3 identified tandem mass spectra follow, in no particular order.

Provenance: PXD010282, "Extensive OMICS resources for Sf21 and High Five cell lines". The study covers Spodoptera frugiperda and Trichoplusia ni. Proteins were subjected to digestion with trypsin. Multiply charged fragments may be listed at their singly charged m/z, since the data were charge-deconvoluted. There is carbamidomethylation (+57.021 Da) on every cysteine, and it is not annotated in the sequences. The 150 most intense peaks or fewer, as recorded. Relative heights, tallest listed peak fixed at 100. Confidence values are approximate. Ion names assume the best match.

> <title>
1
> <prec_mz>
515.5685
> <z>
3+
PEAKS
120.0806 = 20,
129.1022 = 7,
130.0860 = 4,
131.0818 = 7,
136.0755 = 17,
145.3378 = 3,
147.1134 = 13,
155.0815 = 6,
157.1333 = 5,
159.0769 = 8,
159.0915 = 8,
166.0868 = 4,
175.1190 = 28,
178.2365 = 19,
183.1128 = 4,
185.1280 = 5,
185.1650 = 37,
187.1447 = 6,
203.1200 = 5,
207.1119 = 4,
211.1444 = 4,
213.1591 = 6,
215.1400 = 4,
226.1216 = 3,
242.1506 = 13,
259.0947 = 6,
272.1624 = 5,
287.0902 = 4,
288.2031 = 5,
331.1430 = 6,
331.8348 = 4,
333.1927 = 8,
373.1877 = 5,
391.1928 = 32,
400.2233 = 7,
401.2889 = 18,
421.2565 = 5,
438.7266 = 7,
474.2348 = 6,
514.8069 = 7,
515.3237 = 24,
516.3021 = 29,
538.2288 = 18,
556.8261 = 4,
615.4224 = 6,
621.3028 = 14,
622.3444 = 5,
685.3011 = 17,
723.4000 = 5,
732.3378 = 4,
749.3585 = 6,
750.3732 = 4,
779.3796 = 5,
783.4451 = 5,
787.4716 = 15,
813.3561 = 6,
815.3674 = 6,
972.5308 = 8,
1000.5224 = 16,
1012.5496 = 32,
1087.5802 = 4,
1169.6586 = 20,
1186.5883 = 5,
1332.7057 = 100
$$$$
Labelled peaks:
  120.0806 imm F
  131.0818 a2
  159.0769 b2
  175.1190 y1
  272.1624 b3
  331.1430 internal QMA
  373.1877 y3-H2O
  391.1928 y3
  400.2233 b4
  474.2348 y4-CH4SO
  538.2288 y4
  621.3028 y5-CH4SO
  685.3011 y5
  749.3585 y6-CH4SO
  813.3561 y6
Call: SALQMAEQFM[+15.9949]SER as its M+1 isotope 0.99

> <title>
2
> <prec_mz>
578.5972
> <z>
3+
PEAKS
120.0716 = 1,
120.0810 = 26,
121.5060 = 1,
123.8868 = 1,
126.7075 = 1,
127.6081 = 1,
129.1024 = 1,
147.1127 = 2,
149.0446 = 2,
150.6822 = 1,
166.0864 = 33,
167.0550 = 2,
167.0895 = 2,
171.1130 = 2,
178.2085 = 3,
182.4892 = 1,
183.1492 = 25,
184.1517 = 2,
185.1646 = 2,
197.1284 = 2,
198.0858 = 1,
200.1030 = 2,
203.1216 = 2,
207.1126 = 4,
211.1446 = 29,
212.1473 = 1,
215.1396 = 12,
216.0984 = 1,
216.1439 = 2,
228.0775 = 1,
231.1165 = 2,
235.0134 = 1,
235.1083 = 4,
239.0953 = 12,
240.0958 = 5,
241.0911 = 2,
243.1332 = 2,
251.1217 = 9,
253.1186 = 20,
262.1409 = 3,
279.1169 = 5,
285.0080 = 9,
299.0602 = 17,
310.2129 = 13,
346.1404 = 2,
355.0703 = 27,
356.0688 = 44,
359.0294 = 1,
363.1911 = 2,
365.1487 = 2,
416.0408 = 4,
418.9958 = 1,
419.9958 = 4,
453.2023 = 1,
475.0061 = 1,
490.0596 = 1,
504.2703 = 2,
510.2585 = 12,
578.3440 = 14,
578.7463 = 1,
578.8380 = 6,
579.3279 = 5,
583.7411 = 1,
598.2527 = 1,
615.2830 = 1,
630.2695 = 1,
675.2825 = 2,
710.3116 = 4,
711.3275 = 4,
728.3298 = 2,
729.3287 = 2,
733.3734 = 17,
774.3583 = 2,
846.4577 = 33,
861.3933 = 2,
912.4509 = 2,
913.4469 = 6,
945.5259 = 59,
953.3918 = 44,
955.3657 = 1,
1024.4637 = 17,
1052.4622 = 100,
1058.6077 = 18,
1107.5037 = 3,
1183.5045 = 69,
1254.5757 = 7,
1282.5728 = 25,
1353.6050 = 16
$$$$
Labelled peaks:
  120.0810 imm F
  166.0864 y1
  167.0895 y1 13C
  171.1130 internal VA
  198.0858 internal QS-H2O
  200.1030 internal AQ
  203.1216 internal VM-CO
  216.0984 internal QS
  231.1165 internal VM
  235.1083 y2-H2O
  251.1217 a2
  253.1186 y2
  279.1169 b2
  630.2695 b5
  953.3918 b8
  1024.4637 a9
  1052.4622 b9
  1183.5045 b10
  1254.5757 a11
  1282.5728 b11
  1353.6050 b12
Call: MFVDHGHEVMVAQSF 0.99

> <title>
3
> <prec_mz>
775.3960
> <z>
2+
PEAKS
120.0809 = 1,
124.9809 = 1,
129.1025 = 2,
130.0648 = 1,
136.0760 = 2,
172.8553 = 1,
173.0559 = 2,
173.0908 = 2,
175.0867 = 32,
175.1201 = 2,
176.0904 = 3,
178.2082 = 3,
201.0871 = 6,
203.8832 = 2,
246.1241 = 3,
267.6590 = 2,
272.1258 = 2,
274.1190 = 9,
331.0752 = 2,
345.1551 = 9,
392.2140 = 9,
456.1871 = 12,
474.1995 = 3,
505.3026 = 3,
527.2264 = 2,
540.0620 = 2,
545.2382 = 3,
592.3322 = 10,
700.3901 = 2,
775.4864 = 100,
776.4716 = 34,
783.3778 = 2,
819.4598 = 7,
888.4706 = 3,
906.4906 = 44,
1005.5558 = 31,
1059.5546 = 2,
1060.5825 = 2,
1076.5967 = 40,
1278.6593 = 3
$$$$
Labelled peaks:
  129.1025 y1-H2O
  173.0908 a2
  201.0871 b2
  246.1241 internal AW[+15.9949]-CO
  272.1258 b3
  274.1190 internal AW[+15.9949]
  345.1551 internal AAW[+15.9949]
  392.2140 y4
  456.1871 b4-H2O
  474.1995 b4
  505.3026 y5
  527.2264 b5-H2O
  545.2382 b5
  592.3322 y6
  819.4598 y8
  888.4706 y9-H2O
  906.4906 y9
  1005.5558 y10
  1076.5967 y11
  1278.6593 y12
Call: EAAW[+15.9949]AVSNLSISGTK 0.90